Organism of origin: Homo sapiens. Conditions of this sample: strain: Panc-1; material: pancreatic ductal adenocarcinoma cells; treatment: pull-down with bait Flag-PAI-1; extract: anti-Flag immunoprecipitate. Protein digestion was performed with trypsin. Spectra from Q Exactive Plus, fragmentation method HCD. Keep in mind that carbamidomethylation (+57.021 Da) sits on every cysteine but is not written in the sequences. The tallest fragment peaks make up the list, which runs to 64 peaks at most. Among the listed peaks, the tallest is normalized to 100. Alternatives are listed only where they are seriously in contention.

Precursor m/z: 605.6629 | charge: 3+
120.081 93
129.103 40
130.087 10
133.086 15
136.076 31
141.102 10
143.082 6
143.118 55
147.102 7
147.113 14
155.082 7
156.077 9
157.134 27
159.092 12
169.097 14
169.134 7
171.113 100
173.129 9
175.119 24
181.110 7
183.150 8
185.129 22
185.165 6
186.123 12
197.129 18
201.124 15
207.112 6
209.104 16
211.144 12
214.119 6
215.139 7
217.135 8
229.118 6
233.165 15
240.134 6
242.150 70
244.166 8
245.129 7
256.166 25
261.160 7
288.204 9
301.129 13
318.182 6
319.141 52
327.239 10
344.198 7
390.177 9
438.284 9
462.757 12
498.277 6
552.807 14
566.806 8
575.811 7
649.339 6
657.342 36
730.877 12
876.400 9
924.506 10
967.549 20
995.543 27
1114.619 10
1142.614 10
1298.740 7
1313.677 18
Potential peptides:
1. VAALFPALRPGGFQAHY [0.90]
Calculated mass: 1813.9628 Da
Error: +2.3 ppm
Share of listed intensity explained: 61%
Bonds covered: 7 of 16
Species: Homo sapiens
Peptide ends: one end was not made by the enzyme
Residues whose order the peaks leave open: V1-A2, P6-R9, P10-Q14, H16-Y17
Fragment annotation:
ion	m/z
imm F	120.081
imm Y	136.076
internal-PA-28	141.102
internal-AA	143.082
a_2	143.118
internal-PG	155.082
internal-AL-28	157.134
internal-PA	169.097
b_2	171.113
internal-AH-28	181.110
internal-AL	185.129
internal-AH	209.104
internal-FP-28	217.135
internal-LF-28	233.165
b_3	242.150
internal-FP	245.129
internal-AAL	256.166
internal-LF	261.160
y_2-18	301.129
y_2	319.141
y_3	390.177
internal-PALR	438.284
y_12^2	657.342
y_13^2	730.877
y_8	876.400
y_12	1313.677